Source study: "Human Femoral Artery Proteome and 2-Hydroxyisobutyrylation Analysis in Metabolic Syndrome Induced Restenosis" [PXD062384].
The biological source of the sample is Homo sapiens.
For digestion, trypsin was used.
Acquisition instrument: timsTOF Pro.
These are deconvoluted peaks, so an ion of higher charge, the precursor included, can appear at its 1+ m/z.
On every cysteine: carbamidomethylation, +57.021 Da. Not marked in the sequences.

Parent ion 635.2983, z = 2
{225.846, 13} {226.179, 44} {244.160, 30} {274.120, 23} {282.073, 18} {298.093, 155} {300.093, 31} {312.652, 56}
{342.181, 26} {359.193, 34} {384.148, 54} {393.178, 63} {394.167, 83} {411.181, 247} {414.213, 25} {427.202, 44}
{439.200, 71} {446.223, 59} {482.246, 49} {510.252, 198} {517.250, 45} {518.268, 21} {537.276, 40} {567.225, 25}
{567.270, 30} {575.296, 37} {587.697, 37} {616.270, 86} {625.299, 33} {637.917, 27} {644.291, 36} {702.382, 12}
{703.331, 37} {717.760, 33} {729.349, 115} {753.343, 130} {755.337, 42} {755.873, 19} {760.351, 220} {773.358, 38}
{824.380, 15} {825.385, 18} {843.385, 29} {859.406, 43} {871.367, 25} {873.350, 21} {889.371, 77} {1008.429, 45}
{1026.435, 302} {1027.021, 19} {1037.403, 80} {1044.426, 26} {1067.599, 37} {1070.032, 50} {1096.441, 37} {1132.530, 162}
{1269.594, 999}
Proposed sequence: HCLVGGEASDPK
Certainty: high
Alternatives: none
Calculated monoisotopic mass: 1268.5819 Da
Bond coverage: 10 of 11
Species: Homo sapiens
Residues whose order the peaks leave open: P11-K12
Fragment annotation: 274.120 [internal CL], 298.093 [b2], 312.652 [b6++], 359.193 [y3], 393.178 [b3-H2O], 411.181 [b3], 446.223 [y4], 510.252 [b4], 567.270 [b5], 703.331 [y7], 753.343 [b7], 760.351 [y8], 824.380 [b8], 859.406 [y9], 1008.429 [b10-H2O], 1026.435 [b10], 1132.530 [y11], 1269.594 [prec]